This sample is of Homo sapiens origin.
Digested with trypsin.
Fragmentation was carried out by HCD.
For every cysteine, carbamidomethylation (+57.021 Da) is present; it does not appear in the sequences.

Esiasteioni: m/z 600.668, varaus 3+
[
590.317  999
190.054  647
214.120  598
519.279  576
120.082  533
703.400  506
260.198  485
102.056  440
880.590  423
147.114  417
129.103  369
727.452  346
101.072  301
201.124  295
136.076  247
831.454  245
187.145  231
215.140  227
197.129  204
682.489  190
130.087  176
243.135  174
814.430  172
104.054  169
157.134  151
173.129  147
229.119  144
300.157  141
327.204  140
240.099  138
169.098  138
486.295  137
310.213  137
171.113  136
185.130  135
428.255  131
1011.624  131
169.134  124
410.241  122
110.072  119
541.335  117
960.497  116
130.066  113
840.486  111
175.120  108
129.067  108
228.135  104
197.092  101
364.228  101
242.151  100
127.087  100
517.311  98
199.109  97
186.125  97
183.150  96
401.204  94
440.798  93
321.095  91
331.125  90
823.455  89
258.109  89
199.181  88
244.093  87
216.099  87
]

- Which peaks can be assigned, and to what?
  590.317 → y6
214.120 → b2
519.279 → y5
703.400 → y7
260.198 → y2
102.056 → immonium E
147.114 → y1
129.103 → y1-H2O
101.072 → immonium Q
831.454 → y8
130.087 → y1-NH3
814.430 → y8-NH3
300.157 → int LAD
327.204 → b3
428.255 → b4
410.241 → b4-H2O
541.335 → b5
960.497 → y9
840.486 → b8
197.092 → b2-NH3
242.151 → int LAG
186.125 → a2
401.204 → int TLAD
331.125 → int AGSD
823.455 → b8-NH3
216.099 → int AGS

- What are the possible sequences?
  {"VNLTLADLEQLAGSDLK": "99%"}

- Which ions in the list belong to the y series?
  y1, y2, y5, y6, y7, y8 and y9.

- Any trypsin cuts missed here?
  No, none.

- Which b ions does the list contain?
  b2, b3, b4, b5 and b8.

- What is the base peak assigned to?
  m/z 590.317 is assigned as y6, that is, the last 6 residues (AGSDLK), charge 1+.